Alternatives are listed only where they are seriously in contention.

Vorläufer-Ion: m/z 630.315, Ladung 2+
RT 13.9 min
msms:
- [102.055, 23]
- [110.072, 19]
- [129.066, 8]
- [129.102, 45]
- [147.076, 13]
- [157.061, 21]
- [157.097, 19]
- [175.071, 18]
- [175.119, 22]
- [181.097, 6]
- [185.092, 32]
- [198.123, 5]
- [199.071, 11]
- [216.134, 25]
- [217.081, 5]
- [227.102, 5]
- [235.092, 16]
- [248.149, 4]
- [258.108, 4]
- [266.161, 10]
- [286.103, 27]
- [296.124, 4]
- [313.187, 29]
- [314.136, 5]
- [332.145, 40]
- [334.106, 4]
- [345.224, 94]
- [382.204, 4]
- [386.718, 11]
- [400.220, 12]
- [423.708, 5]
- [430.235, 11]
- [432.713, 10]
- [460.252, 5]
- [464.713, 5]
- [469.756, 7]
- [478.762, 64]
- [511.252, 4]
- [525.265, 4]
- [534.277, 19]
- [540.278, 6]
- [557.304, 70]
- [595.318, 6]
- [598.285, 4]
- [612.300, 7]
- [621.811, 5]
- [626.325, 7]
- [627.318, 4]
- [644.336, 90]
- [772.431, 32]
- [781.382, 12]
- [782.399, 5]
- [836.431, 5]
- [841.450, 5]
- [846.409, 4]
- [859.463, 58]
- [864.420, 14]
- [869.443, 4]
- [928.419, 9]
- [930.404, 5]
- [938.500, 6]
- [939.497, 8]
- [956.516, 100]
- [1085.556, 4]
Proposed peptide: SSEPSKSPDGIR, 99%
Mods: none; Calculated monoisotopic mass: 1258.6153 Da; Backbone bonds with an ion: 9 of 11; Observed mass: 1258.615 Da; Order not fixed by the main ion series: G10-I11
Peak annotations:
175.119	y1
345.224	y3
460.252	y4
557.304	y5
644.336	y6
772.431	y7
386.718	y7 2+
859.463	y8
430.235	y8 2+
956.516	y9
478.762	y9 2+
1085.556	y10
175.071	b2
540.278	y5-NH3
626.325	y6-H2O
841.450	y8-H2O
938.500	y9-H2O
939.497	y9-NH3
469.756	y9-H2O 2+
534.277	y10-H2O 2+
157.061	b2-H2O
286.103	b3-H2O
598.285	b6-H2O
147.076	a2
157.097	internal PS-CO
185.092	internal PS
198.123	internal SK-H2O
199.071	internal SE-H2O
216.134	internal SK
217.081	internal SE
227.102	internal EP
296.124	internal SEP-H2O
313.187	internal PSK
314.136	internal SEP
400.220	internal PSKS
612.300	internal PSKSPD
102.055	imm(E)

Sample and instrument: Experimental condition: run type: standard. The method of fragmentation was HCD. Material: synthetic peptides.